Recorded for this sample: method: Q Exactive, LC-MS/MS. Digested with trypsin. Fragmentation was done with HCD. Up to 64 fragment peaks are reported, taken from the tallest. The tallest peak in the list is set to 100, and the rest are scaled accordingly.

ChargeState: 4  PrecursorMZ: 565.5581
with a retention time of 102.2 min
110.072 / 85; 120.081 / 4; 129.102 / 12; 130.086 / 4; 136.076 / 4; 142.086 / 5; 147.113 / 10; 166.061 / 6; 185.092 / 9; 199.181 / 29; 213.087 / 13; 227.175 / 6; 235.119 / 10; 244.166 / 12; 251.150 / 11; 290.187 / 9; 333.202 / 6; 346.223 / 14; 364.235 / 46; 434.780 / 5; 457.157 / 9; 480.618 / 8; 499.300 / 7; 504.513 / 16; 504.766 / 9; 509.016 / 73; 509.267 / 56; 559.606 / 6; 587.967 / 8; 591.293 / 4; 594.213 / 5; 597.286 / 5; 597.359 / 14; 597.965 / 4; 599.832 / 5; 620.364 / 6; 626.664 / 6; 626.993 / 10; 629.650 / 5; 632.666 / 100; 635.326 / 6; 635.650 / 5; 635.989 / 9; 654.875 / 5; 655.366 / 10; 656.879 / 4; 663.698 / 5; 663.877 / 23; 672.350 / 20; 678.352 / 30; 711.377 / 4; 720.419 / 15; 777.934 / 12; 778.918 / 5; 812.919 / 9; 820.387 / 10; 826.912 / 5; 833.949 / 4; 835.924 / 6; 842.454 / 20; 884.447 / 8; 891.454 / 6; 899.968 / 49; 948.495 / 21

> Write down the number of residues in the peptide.
19 residues in total.

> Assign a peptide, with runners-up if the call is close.
LIHPDEDISLEERRAQLPK
P(correct): 99%

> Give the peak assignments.
110.072 is immonium H, 129.102 is y1-H2O, 130.086 is y1-NH3, 147.113 is y1, 185.092 is internal PD-CO, 199.181 is a2, 213.087 is internal PD, 227.175 is b2, 235.119 is internal HP, 244.166 is y2, 251.150 is internal IH, 290.187 is y7^3+, 333.202 is y8^3+, 346.223 is b3-H2O, 364.235 is b3, 434.780 is y7^2+, 457.157 is internal PDED, 480.618 is y12^3+, 499.300 is y8^2+, 509.016 is y17^4+, 509.267 is y17^4+ isotope, 620.364 is y10^2+, 632.666 is y16^3+, 654.875 is y11-H2O^2+, 655.366 is y11-NH3^2+, 663.877 is y11^2+, 678.352 is y17^3+, 720.419 is y12^2+, 777.934 is y13^2+, 820.387 is b7, 833.949 is y14-NH3^2+, 842.454 is y14^2+, 891.454 is y15-NH3^2+, 899.968 is y15^2+, 948.495 is y16^2+